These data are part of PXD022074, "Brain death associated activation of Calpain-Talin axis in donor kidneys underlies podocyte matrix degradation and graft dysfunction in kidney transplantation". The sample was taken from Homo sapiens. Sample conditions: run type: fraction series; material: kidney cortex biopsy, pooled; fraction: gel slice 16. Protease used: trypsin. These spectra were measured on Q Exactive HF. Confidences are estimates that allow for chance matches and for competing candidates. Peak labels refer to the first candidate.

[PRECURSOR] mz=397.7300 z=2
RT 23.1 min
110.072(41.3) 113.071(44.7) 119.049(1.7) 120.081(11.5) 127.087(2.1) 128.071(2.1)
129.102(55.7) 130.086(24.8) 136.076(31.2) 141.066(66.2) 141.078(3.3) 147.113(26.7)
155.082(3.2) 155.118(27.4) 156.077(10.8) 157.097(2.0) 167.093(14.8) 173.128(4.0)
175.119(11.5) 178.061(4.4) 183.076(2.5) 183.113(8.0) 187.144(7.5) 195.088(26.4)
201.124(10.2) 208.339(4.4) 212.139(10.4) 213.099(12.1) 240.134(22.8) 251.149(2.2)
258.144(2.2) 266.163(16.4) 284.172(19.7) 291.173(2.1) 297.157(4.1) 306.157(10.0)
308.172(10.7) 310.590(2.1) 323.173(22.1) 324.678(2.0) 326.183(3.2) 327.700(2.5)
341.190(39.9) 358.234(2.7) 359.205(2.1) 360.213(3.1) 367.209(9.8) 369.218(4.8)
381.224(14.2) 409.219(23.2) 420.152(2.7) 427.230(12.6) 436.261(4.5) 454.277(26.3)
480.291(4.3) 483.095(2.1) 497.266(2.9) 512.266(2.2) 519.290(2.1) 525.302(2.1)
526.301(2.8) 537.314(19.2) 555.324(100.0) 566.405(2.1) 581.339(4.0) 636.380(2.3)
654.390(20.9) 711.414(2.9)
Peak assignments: y1 +K = 147.11; y2 +H = 284.17; y3 +G = 341.19; y4 +L = 454.28; y5 +T = 555.32; y6 +V = 654.39; y6 2+ = 327.70; y7 +G = 711.41; b2 +(+26)-GG = 141.07; b3 +V = 240.13; b7 2+ = 324.68; y1-H2O = 129.10; y1-NH3 = 130.09; y2-H2O = 266.16; y5-H2O = 537.31; y6-H2O = 636.38; b4-H2O = 323.17; a2 = 113.07; a3 = 212.14; int. GV = 157.10; int. GH-CO = 167.09; int. VT-CO = 173.13; int. VT-H2O = 183.11; int. GH = 195.09; int. VT = 201.12; int. GVT = 258.14; int. LGH = 308.17; int. TLGH = 409.22; immonium H = 110.07
Peptide call: (+26)-GGVTLGHK, 85%
PTMs: an acetaldehyde adduct on the N-terminus
Calculated monoisotopic mass: 793.4446 Da
Matched intensity: 74%
Bonds covered: 7 of 7
Protein: Sorbitol dehydrogenase (SORD, Q00796)
Protein's organism: Homo sapiens
Stretches of unproven order: none